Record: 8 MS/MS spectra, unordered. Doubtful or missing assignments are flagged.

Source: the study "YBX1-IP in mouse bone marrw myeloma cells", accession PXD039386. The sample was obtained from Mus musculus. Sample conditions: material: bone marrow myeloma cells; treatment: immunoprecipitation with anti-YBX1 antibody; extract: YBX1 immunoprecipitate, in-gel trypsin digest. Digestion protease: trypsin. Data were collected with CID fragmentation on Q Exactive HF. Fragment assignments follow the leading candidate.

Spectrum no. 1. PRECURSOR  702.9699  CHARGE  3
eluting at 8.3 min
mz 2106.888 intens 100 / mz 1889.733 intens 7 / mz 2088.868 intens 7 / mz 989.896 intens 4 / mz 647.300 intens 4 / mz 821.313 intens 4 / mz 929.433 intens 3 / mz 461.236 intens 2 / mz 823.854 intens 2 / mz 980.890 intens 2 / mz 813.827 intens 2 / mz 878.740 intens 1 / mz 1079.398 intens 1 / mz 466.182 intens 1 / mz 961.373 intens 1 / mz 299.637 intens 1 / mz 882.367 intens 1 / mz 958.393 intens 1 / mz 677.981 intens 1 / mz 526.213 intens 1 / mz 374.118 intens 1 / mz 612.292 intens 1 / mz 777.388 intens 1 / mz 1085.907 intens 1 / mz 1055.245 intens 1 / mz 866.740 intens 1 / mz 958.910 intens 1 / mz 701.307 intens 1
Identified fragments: 461.236: y5+ | 647.300: y7+ +AD | 929.433: y10+ +D(-h2o)GK | 701.307: y14++ | 882.367: y17++ +DC(cam)S | 961.373: y19++ +TG | 989.896: y20++ +G | 821.313: b8+ | 1079.398: b10+ +EE | 1889.733: b19+ | 980.890: b20++ +A | 2106.888: prec+ | 374.118: internal DEE
Putative peptide: KGTGDC(cam)SDEEVD(-h2o)GKADGADAK
How sure: 0.80
Alternatives: other [0.20]

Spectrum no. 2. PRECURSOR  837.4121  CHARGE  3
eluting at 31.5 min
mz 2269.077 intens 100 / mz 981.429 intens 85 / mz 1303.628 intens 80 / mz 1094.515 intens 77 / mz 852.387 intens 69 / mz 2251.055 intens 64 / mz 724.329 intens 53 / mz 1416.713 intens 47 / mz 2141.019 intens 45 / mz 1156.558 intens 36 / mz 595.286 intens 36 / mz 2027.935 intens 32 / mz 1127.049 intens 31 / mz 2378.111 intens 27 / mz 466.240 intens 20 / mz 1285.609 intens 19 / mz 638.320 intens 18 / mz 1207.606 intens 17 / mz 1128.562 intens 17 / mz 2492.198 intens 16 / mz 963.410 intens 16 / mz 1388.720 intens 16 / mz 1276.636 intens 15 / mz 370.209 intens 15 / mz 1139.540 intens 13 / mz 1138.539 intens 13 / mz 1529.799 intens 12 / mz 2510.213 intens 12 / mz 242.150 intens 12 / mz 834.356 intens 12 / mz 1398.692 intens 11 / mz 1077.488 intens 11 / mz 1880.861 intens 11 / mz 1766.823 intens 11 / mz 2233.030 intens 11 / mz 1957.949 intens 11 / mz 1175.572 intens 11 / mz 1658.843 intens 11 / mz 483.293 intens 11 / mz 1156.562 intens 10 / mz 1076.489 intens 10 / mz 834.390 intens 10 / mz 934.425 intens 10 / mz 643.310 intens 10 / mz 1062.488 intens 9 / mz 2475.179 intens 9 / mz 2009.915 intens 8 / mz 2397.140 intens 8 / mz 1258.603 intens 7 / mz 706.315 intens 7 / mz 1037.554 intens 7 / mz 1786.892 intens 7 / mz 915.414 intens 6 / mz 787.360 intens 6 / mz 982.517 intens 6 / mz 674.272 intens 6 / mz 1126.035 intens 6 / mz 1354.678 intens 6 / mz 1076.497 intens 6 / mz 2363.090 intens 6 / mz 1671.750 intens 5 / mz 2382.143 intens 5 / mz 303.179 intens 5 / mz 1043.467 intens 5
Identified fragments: 303.179: y2+ +QR | 466.240: y3+ +Y | 595.286: y4+ +E | 724.329: y5+ +E | 852.387: y6+ +Q | 981.429: y7+ +E | 1094.515: y8+ +L | 1766.823: y13+ | 1880.861: y14+ +N | 2027.935: y15+ +F | 2141.019: y16+ +L | 2269.077: y17+ +Q | 2397.140: y18+ +Q | 242.150: b2+ +LQ | 370.209: b3+ +Q | 483.293: b4+ +L | 982.517: b8+ | 1416.713: b11+ +M(cam)FV | 1529.799: b12+ +L | 1658.843: b13+ +E | 1786.892: b14+ +Q | 706.315: y5-H2O+ | 1076.497: y8-H2O+ | 1077.488: y8-NH3+ | 1175.572: y9-H2O+ | 2009.915: y15-H2O+ | 2251.055: y17-H2O+ | 1126.035: y17-H2O++ | 1398.692: b11-H2O+ | 1388.720: a11+ | 2510.213: prec+
Putative peptide: LQQLFNHTM(cam)FVLEQEEYQR
How sure: 0.70
Alternatives: other [0.30]

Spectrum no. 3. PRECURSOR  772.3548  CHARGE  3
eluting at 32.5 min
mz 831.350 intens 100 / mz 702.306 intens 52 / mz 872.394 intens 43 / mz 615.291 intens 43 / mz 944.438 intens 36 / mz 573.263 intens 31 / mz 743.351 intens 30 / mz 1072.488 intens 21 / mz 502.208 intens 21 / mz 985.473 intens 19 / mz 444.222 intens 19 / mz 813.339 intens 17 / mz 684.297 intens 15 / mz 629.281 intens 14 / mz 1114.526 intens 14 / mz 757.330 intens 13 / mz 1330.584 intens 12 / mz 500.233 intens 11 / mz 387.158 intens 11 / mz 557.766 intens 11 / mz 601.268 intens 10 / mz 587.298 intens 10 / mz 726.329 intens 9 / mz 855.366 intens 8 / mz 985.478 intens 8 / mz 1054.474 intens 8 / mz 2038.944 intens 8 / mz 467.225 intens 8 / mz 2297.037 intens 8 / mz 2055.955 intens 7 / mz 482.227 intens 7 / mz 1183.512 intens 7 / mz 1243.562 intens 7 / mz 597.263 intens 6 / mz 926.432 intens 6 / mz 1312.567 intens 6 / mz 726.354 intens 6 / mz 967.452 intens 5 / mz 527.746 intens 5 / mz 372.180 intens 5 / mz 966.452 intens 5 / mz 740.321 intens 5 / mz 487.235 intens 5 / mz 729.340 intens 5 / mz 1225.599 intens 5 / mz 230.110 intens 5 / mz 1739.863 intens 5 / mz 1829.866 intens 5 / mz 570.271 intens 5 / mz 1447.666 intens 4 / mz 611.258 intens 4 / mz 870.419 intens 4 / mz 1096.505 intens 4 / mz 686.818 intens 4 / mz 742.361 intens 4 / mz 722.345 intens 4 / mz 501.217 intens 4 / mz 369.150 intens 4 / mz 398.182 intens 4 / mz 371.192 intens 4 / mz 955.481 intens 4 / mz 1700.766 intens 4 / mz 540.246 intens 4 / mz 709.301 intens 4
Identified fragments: 444.222: y4+ | 573.263: y5+ +E | 702.306: y6+ +E | 831.350: y7+ +E | 944.438: y8+ +L | 1072.488: y9+ +Q | 601.268: y10++ +E | 1330.584: y11+ +E | 1700.766: y14+ +QEL | 2055.955: y17+ +QNI | 502.208: b4+ | 615.291: b5+ +I | 743.351: b6+ +Q | 872.394: b7+ +E | 985.478: b8+ +L | 1114.526: b9+ +E | 1243.562: b10+ +E | 684.297: y6-H2O+ | 813.339: y7-H2O+ | 926.432: y8-H2O+ | 1054.474: y9-H2O+ | 527.746: y9-H2O++ | 1183.512: y10-H2O+ | 1312.567: y11-H2O+ | 2038.944: y17-NH3+ | 726.329: b6-NH3+ | 855.366: b7-NH3+ | 1096.505: b9-H2O+ | 587.298: a5+ | 371.192: internal IQE | 372.180: internal ELE | 500.233: internal QELE | 501.217: internal ELEE
Putative peptide: MQQNIQELEEQLEEEES(-h2o)AR
How sure: 0.55
Alternatives: MQQNIQELEEQLEEEE(-h2o)SAR [0.30]; other [0.15]
The doubt is over which residue is modified.
Organism: Mus musculus

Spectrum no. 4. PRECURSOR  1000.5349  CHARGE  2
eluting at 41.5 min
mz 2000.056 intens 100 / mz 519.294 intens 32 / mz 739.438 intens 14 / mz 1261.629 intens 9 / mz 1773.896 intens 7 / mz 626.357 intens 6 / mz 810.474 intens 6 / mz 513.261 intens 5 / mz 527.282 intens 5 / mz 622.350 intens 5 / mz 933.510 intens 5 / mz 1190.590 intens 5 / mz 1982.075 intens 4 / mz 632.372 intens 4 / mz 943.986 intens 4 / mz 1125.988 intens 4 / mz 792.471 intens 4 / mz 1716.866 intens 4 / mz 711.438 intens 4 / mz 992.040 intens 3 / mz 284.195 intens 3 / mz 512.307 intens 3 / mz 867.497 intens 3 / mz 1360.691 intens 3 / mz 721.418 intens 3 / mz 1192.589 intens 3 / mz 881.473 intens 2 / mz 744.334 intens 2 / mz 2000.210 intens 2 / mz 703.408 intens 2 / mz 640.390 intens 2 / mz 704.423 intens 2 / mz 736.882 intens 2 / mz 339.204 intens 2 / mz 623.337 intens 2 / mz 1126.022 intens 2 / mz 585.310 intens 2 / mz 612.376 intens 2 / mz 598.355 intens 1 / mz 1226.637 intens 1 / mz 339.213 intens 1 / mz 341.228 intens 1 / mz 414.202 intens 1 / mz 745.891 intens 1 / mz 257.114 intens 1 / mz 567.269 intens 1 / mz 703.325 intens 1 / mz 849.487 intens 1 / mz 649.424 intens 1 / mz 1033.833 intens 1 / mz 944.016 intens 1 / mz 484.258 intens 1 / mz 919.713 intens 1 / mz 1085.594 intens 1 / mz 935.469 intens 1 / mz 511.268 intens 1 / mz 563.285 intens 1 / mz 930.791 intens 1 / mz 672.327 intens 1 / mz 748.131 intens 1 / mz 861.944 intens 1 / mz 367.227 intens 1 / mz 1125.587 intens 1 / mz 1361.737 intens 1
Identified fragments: 519.294: y5+ | 632.372: y6+ +L | 703.408: y7+ +A | 933.510: y9+ +ET | 1190.590: y12+ +GMS(-h2o) | 1261.629: y13+ +A | 1360.691: y14+ +V | 1716.866: y17+ +LDQ | 1773.896: y18+ +G | 943.986: y19++ +I | 284.195: b3+ +IIG | 512.307: b5+ +LD | 739.438: b7+ +QV | 810.474: b8+ +A | 867.497: b9+ +G | 672.327: y14-NH3++ | 935.469: y19-NH3++ | 622.350: b6-H2O+ | 623.337: b6-NH3+ | 721.418: b7-H2O+ | 792.471: b8-H2O+ | 849.487: b9-H2O+ | 711.438: a7+ | 2000.056: prec+ | 339.204: internal ALPG | 414.202: internal GLDQ
Putative peptide: IIGLDQVAGMS(-h2o)ETALPGAFK
How sure: 0.75
Alternatives: IIGLDQVAGMSET(-h2o)ALPGAFK [0.05]; other [0.20]
The doubt is over which residue is modified.
Organism: Mus musculus

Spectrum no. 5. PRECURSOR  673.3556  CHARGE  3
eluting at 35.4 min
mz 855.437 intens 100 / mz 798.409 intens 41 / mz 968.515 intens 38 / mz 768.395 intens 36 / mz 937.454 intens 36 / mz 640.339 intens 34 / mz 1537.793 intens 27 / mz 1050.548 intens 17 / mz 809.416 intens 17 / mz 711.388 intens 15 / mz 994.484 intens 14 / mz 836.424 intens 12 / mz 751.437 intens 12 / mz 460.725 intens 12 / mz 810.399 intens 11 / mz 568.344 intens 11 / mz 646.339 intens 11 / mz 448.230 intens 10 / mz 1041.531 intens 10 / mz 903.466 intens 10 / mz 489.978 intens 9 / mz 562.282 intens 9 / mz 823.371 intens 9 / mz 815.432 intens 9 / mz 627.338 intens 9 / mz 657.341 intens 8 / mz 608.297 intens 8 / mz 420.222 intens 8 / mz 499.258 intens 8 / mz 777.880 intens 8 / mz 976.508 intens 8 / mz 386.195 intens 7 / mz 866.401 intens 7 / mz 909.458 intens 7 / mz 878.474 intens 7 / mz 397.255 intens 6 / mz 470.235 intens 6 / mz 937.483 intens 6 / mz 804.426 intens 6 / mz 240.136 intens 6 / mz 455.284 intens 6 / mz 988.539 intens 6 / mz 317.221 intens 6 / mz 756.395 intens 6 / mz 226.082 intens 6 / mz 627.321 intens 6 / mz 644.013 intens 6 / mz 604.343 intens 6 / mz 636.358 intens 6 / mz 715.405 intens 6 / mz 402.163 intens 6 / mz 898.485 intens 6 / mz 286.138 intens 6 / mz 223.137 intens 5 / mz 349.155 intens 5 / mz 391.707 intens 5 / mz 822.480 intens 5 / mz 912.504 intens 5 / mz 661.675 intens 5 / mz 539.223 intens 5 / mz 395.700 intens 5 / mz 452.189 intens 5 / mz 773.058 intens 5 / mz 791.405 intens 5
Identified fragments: 397.255: y3+ +HLK | 640.339: y5+ +GE(cam) | 711.388: y6+ +A | 768.395: y7+ +G | 855.437: y8+ +S | 968.515: y9+ +L | 499.258: b4+ | 646.339: b5+ +F | 937.454: b7+ +YQ | 1050.548: b8+ +L | 460.725: b7-NH3++ | 909.458: a7+ | 452.189: internal AGE(cam)H
Putative peptide: TFHIFYQLLSGAGE(cam)HLK
How sure: 0.60
Alternatives: TFHIFYQLLSGAGEH(cam)LK [0.10]; other [0.30]
The doubt is over which residue is modified.

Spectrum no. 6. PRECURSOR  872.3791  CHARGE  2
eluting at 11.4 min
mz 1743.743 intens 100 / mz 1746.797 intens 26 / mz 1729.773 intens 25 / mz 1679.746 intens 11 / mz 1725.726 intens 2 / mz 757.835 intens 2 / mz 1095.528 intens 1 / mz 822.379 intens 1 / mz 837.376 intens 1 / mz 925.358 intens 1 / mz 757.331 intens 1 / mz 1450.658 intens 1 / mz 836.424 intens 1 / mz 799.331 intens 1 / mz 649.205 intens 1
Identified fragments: none made
Putative peptide: unknown

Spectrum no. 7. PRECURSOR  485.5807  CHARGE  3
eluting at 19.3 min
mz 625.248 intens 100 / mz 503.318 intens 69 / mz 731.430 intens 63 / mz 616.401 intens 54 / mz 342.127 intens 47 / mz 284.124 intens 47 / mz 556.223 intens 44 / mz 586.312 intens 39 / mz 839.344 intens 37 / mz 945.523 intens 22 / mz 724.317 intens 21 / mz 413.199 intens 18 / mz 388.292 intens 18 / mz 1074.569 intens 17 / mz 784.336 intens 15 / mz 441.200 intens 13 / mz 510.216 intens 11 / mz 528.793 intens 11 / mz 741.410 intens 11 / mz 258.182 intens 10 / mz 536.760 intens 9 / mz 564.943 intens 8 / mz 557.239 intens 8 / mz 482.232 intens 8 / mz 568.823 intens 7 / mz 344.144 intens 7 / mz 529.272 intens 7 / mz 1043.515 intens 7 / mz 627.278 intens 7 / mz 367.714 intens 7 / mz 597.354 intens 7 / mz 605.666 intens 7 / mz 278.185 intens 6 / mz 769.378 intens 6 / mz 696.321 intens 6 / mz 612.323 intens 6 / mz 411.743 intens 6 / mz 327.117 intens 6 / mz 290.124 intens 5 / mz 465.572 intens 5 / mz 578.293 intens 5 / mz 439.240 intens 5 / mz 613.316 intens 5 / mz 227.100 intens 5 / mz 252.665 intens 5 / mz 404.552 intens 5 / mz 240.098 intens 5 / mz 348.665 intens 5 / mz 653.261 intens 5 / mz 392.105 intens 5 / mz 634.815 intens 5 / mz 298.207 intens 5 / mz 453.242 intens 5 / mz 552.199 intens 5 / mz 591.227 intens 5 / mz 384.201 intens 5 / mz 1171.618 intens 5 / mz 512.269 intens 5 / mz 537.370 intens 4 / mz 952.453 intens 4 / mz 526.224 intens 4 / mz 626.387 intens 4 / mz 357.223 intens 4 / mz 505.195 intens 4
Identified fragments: 388.292: y3+ +LKK | 503.318: y4+ +D | 616.401: y5+ +L | 731.430: y6+ +D | 945.523: y8+ +DV | 1074.569: y9+ +E | 1171.618: y10+ +P | 586.312: y10++ | 284.124: b3+ +T(-h2o)EA | 510.216: b5+ +PE | 625.248: b6+ +D | 724.317: b7+ +V | 839.344: b8+ +D | 258.182: y2-NH3+ | 529.272: y9-NH3++ | 613.316: y11-NH3++ | 696.321: a7+ | 342.127: internal PED | 344.144: internal EDV | 441.200: internal PEDV | 556.223: internal PEDVD
Putative peptide: T(-h2o)EAPEDVDLDLKK
How sure: 0.60
Alternatives: TE(-h2o)APEDVDLDLKK [0.30]
The doubt is over which residue is modified.
Organism: Mus musculus

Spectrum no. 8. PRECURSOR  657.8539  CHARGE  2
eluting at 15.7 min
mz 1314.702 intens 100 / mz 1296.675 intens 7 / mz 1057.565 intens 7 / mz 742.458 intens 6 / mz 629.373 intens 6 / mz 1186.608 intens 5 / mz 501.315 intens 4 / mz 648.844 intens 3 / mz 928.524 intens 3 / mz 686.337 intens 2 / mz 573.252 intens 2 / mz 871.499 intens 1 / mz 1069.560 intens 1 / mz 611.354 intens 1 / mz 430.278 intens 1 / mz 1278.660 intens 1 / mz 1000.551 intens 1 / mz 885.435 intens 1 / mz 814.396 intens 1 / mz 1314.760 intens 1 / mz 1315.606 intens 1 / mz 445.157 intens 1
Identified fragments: 430.278: y4+ | 501.315: y5+ +A | 629.373: y6+ +Q | 742.458: y7+ +L | 928.524: y8+ +E(cam) | 1057.565: y9+ +E | 1186.608: y10+ +E | 573.252: b4+ | 686.337: b5+ +L | 814.396: b6+ +Q | 885.435: b7+ +A | 1069.560: b9+ +AL | 648.844: prec-H2O++ | 1314.702: prec+ | 445.157: internal EEE(cam)
Putative peptide: KEEE(cam)LQAALAR
How sure: 0.35
Alternatives: KEE(cam)ELQAALAR [0.30]; KE(cam)EELQAALAR [0.10]; other [0.25]
The doubt is over which residue is modified.